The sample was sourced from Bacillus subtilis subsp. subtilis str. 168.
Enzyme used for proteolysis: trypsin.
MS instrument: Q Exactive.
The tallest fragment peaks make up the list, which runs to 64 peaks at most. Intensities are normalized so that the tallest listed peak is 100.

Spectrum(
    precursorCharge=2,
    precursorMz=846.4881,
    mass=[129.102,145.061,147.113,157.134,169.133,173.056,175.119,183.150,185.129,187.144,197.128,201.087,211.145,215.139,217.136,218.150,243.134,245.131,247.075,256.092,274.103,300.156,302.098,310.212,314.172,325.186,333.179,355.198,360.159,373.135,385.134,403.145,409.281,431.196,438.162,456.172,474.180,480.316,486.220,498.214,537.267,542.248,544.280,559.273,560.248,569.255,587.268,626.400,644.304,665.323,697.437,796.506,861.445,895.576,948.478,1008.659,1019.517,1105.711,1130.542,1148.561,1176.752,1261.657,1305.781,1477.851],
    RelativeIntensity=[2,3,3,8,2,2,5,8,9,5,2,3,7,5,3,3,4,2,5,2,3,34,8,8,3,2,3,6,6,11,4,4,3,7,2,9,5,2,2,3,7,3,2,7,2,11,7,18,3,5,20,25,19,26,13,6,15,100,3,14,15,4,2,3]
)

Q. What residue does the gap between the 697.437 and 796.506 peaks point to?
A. The spacing comes out at 99.069. That corresponds to valine (V), residue mass 99.068.

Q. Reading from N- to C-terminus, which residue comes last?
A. Arginine, written R.

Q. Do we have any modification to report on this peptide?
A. Yes, report deamidation on N3.

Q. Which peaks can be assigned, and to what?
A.
* 175.119 = y1 +R
* 626.400 = y6
* 697.437 = y7 +A
* 796.506 = y8 +V
* 895.576 = y9 +V
* 1008.659 = y10 +I
* 1105.711 = y11 +P
* 1176.752 = y12 +A
* 1305.781 = y13 +E
* 1477.851 = y15 +N(deam)G
* 215.139 = b2 +LT
* 587.268 = b6
* 197.128 = b2-H2O
* 569.255 = b6-H2O
* 187.144 = a2
* 559.273 = a6
* 145.061 = N(deam)G-CO internal
* 157.134 = AI-CO internal
* 173.056 = N(deam)G internal
* 183.150 = PI-CO internal
* 185.129 = AI internal
* 201.087 = EA internal
* 211.145 = PI internal
* 256.092 = TN(deam)G-H2O internal
* 274.103 = TN(deam)G internal
* 302.098 = N(deam)GE internal
* 310.212 = PIV internal
* 373.135 = N(deam)GEA internal
* 403.145 = TN(deam)GE internal
* 409.281 = PIVV internal
* 480.316 = PIVVA internal

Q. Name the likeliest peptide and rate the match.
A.
1. LTN(deam)GEAPIVVAPVAAIR, 98%

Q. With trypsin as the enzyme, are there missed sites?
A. No site was missed.

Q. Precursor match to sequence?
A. Theoretical m/z 846.4882; mass error -0.1 ppm.

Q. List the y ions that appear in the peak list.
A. y1, y6, y7, y8, y9, y10, y11, y12, y13 and y15.